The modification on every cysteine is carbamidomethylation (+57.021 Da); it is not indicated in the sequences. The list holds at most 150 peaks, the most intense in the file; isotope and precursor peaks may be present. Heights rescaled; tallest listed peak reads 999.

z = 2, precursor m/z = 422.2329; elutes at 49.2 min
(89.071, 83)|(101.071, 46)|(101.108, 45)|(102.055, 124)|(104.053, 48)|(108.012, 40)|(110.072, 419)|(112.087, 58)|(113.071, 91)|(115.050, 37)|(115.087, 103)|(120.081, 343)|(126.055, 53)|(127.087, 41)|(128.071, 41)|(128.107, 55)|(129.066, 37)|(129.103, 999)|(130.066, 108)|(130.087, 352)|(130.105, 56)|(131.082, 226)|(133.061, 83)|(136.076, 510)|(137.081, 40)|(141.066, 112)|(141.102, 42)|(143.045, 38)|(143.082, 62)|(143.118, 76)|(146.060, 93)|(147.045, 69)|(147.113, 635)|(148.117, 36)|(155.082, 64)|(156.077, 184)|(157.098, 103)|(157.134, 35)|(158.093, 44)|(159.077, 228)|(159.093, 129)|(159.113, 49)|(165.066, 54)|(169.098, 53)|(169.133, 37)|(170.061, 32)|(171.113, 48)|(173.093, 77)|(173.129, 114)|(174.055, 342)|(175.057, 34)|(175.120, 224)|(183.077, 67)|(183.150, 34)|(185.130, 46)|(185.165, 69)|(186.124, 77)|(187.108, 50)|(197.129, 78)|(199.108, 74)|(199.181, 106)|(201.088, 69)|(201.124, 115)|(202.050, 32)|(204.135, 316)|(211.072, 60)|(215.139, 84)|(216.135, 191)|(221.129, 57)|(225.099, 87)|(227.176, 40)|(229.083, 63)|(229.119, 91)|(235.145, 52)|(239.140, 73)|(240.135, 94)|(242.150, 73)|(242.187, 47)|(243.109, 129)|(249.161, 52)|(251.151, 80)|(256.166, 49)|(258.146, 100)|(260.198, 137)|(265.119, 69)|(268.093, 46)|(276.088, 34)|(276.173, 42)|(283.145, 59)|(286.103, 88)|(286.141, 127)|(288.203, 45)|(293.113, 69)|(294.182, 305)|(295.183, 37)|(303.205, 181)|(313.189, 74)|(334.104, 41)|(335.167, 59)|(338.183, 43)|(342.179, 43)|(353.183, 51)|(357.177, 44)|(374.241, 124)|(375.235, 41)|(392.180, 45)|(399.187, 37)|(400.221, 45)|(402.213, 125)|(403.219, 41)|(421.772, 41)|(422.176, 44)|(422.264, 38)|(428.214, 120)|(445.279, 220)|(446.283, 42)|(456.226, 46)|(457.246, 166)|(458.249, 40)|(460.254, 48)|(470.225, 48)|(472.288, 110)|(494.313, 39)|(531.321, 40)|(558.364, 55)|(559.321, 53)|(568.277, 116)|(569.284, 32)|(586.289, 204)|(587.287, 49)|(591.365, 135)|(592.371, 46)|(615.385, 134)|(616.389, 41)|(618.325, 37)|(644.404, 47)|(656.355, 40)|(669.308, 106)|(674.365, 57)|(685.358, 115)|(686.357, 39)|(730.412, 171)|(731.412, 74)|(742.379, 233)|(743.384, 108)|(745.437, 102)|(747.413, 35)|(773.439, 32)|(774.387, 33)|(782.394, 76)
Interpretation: (ac)-ADGAINLK
Confidence: 85%
Alternative assignments: another sequence or form (15%)
Backbone bonds with an ion: 6 of 7
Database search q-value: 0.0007
Source protein: Ig-like domain-containing protein (A0A8R2G9K4)
Protein positions: 337-344
Ions assigned:
147.113	y(1)+
260.198	y(2)+
374.241	y(3)+
558.364	y(5)+
615.385	y(6)+
730.412	y(7)+
229.083	b(2)+
286.103	b(3)+
470.225	b(5)+
129.103	y(1)-H2O+
130.087	y(1)-NH3+
242.187	y(2)-H2O+
211.072	b(2)-H2O+
268.093	b(3)-H2O+
201.088	a(2)+
101.108	imm K
130.105	y(1)-H2O+ isotope
148.117	y(1)+ isotope
616.389	y(6)+ isotope
731.412	y(7)+ isotope

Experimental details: Species: Bombyx mori. Sample conditions: material: whole animal; time: pupa, day 3 post-pupation; stage: pupa. Protease: trypsin. Instrument used: Orbitrap Exploris 480. Fragmentation used: HCD.